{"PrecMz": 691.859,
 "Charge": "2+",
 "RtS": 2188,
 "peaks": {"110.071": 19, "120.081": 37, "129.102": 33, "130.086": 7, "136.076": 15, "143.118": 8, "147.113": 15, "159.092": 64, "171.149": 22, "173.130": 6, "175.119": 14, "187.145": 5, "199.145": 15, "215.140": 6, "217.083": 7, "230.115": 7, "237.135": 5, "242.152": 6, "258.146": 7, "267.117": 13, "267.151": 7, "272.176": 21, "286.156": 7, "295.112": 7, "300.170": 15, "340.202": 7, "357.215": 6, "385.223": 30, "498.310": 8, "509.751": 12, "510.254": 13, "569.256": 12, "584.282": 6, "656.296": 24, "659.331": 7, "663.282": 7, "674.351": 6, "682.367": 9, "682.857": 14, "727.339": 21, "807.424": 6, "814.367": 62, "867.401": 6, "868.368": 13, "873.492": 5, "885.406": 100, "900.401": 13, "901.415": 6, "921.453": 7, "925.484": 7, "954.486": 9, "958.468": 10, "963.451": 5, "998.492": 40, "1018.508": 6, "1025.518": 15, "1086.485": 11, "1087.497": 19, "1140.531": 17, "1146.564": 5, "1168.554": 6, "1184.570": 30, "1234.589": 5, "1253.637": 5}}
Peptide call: VVWLASASGSYSR (confidence 99%)
Formula: C62H95N17O19
Calculated monoisotopic mass: 1381.6990 Da
Taxon: Scophthalmus maximus
Measured neutral mass: 1381.703 Da
Residues the ladder does not order: S8-S12
Fragment annotation: y1 at 175.12; y6 at 656.30; y7 at 727.34; y8 at 814.37; y9 at 885.41; y10 at 998.49; y11 at 1184.57; b2 at 199.15; b3 at 385.22; b4 at 498.31; y9-H2O at 867.40; y11-NH3^2 at 584.28; a2 at 171.15; parent-H2O^2 at 682.86; ASA internal at 230.12; WL-CO internal at 272.18; VW internal at 286.16; WL internal at 300.17; imm. Y at 136.08; imm. W at 159.09

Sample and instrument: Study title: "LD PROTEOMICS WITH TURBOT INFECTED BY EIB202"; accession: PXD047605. Organism(s): Scophthalmus maximus. Sample details: material: liver lipid droplets; time: 48 hours post-injection; treatment: PBS injection (control). Enzyme: trypsin. Instrument used: Q Exactive HF. Fragmentation used: HCD.